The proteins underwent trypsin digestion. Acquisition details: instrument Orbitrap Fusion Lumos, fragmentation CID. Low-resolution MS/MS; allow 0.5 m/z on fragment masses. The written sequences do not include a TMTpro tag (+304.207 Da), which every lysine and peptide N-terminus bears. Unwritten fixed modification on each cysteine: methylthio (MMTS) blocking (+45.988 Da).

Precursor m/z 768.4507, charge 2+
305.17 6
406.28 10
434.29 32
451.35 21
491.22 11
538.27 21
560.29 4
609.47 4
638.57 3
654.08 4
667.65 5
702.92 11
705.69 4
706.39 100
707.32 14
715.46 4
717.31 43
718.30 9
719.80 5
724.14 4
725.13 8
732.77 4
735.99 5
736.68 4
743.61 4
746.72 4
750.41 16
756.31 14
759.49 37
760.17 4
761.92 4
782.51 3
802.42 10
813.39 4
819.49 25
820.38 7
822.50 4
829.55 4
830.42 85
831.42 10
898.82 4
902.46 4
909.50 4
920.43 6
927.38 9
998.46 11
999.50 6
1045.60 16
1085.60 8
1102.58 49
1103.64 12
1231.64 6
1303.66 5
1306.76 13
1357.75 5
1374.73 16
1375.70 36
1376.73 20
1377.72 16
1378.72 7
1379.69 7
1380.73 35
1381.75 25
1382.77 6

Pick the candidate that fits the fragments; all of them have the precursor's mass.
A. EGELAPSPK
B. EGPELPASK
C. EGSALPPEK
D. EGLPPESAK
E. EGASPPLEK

B
A count of matched b and y ions gives 7 for A, 14 for B, 6 for C, 8 for D and 7 for E.

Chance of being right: 99%
Fragment assignments:
406.28 a1+
434.29 b1+
451.35 y1+
491.22 b2+
538.27 y2+
560.29 a3+
609.47 y3+
706.39 y4+
707.32 y4+ isotope
717.31 b4+
718.30 b4+ isotope
759.49 precursor-H2O++
802.42 y5-NH3+ or a5+
813.39 b5-NH3+
819.49 y5+
820.38 y5+ isotope
830.42 b5+
831.42 b5+ isotope
909.50 b6-H2O+
927.38 b6+
998.46 b7+
999.50 b7+ isotope
1045.60 y7+
1085.60 b8+ or y8-NH3+
1102.58 y8+
1103.64 y8+ isotope